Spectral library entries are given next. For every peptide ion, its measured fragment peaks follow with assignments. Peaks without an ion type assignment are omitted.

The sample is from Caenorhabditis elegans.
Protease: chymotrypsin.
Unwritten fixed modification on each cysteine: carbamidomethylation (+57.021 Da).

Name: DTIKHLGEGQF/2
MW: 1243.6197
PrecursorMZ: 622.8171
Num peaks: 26
120.081 65 immonium F
166.087 70 y1
199.072 18 b2-H2O
244.093 15 internal GEG
276.135 32 y2-H2O
277.119 69 y2-NH3
312.156 26 b3-H2O
333.157 14 y3-H2O
334.140 42 y3-NH3
379.246 20 internal IKH
437.215 24 internal HLGE
565.310 25 y10^2
577.310 100 b5-H2O
595.322 14 b5
680.409 16 a6
708.405 49 b6
765.425 17 b7
770.348 12 y7-NH3
787.375 18 y7
876.459 14 b8-H2O
894.470 47 b8
898.443 18 y8-NH3
915.468 29 y8
933.481 20 b9-H2O
951.491 22 b9
1079.547 28 b10
Match confidence: 0.99

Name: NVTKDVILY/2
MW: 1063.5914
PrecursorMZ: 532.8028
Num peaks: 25
136.076 52 immonium Y
182.081 100 y1
186.124 84 a2
199.181 7 internal IL-CO
214.119 31 b2
227.176 5 internal IL
230.150 17 internal TK
244.130 8 internal KD
295.166 37 y2
327.167 7 internal TKD-H2O
328.187 23 internal DVI
343.198 7 internal KDV
345.178 18 internal TKD
426.235 5 b4-NH3
444.246 27 internal VTKD
456.283 25 internal KDVI
540.278 12 b5-H2O
558.289 50 b5
629.363 24 a6
639.347 9 b6-H2O
657.357 80 b6
742.446 12 a7
752.430 12 b7-H2O
770.441 38 b7
851.488 7 y7
Match confidence: 0.98

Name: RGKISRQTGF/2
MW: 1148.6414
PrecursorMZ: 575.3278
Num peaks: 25
112.087 10 immonium R-NH3
120.081 15 immonium F
166.087 29 y1
197.104 19 b2-NH3
223.108 28 y2
324.156 12 y3
325.199 11 b3-NH3
427.315 13 a4
455.310 11 b4
492.790 33 b9^2
542.343 11 b5
566.324 100 prec-H2O^2
591.290 8 y5-NH3
608.316 9 y5
681.418 48 b6-NH3
695.349 37 y6
698.444 73 b6
798.507 12 a7
808.432 35 y7
809.474 34 b7-NH3
826.504 19 b7
909.536 8 b8-H2O
936.528 33 y8
967.548 25 b9-NH3
993.550 91 y9
Match confidence: 0.99